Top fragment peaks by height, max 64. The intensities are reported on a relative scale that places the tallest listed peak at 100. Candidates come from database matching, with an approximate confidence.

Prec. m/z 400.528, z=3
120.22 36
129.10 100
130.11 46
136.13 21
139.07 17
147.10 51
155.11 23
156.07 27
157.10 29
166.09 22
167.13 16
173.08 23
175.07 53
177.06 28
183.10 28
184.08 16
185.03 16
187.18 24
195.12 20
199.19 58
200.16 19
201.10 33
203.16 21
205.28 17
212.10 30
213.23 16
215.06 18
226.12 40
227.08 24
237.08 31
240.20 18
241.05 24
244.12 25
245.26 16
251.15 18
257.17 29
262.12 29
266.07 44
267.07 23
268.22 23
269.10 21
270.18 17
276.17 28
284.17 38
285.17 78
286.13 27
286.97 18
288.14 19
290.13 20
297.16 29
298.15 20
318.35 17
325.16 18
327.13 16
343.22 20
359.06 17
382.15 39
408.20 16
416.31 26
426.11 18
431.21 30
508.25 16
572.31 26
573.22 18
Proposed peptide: KM[Oxidation]MTGGFFHK
Probability correct: 75%
Competing matches: KMM[Oxidation]TGGFFHK, probability 25%
The doubt is over which residue is modified.
Protein match: 4-aminobutyrate aminotransferase, mitochondrial (Abat, P50554)
Residues: 358-367
Protein's organism: Rattus norvegicus
Explained peaks (best match):
120.22,immonium F
129.10,y1-H2O
147.10,y1
266.07,y2-H2O
276.17,b2
284.17,y2
318.35,y5^2+
431.21,y3
508.25,b4

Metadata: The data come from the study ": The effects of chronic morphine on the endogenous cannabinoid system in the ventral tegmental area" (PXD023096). Biological source: Rattus norvegicus. Recorded for this sample: strain: Sprague Dawley; material: ventral tegmental area tissue; extract: RIPA lysate, SDS-PAGE in-gel trypsin digest. Which instrument? Orbitrap Fusion Lumos. The fragment scans are low resolution (about ±0.5 m/z).